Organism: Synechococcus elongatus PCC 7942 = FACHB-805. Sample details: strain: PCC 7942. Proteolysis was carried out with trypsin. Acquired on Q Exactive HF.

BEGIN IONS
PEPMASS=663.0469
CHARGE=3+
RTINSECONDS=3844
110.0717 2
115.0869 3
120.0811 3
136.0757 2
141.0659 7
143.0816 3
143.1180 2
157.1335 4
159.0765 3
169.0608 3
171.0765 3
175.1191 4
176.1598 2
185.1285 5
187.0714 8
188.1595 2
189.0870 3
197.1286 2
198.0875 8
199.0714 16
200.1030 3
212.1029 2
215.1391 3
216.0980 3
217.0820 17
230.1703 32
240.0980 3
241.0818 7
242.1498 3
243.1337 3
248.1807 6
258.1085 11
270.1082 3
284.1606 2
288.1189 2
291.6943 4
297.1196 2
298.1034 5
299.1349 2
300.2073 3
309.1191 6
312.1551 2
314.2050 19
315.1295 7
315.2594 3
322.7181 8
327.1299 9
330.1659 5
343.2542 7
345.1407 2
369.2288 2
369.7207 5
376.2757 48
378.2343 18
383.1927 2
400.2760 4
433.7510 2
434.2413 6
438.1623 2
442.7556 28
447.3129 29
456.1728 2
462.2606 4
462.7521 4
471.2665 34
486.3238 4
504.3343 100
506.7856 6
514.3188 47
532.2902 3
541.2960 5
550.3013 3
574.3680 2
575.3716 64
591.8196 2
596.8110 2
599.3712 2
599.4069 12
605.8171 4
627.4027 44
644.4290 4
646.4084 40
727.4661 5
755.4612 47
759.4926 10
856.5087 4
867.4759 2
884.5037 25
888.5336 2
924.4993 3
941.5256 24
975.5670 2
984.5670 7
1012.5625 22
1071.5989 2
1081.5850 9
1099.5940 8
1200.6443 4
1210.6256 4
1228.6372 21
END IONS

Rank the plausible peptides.
  (+229.16)-LGNLQEGASELAAGAK(+229.16), 0.99

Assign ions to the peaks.
115.09 [internal AA-CO]; 141.07 [internal AS-H2O]; 143.08 [internal AA]; 157.13 [internal LA-CO]; 159.08 [internal AS]; 169.06 [internal EG-H2O]; 185.13 [internal LA]; 187.07 [internal EG]; 189.09 [internal SE-CO]; 198.09 [internal GAS-H2O]; 199.07 [internal SE-H2O]; 200.10 [internal AAG]; 215.14 [internal EL-CO]; 216.10 [internal GAS]; 217.08 [internal SE]; 230.17 [intact tag]; 240.10 [internal QE-H2O]; 242.15 [internal LQ]; 243.13 [internal EL]; 258.11 [internal QE]; 270.11 [internal ASE-H2O]; 288.12 [internal ASE]; 297.12 [internal QEG-H2O]; 312.16 [internal SEL-H2O]; 315.13 [internal QEG]; 315.26 [a1]; 330.17 [internal SEL]; 343.25 [b1]; 345.14 [internal EGAS]; 376.28 [y1]; 400.28 [b2]; 447.31 [y2]; 486.32 [a3]; 504.33 [y3]; 514.32 [b3]; 575.37 [y4]; 599.41 [a4]; 627.40 [b4]; 646.41 [y5]; 727.47 [a5]; 755.46 [b5]; 759.49 [y6]; 856.51 [a6]; 867.48 [b6-NH3]; 884.50 [b6]; 888.53 [y7]; 924.50 [b7-NH3]; 941.53 [b7]; 975.57 [y8]; 984.57 [a8]; 1012.56 [b8]; 1071.60 [a9]; 1081.59 [b9-H2O]; 1099.59 [b9]; 1200.64 [a10]; 1210.63 [b10-H2O]; 1228.64 [b10]

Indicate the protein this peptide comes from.
Uncharacterized protein (Synpcc7942_1397, Q31NE2), residues 193 to 208; number of other genes with the same peptide: 1.

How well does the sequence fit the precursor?
A theoretical m/z of 663.0457 puts the error at +1.9 ppm.

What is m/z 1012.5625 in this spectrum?
m/z 1012.5625: b8, the first 8 residues (LGNLQEGA), charge 1+.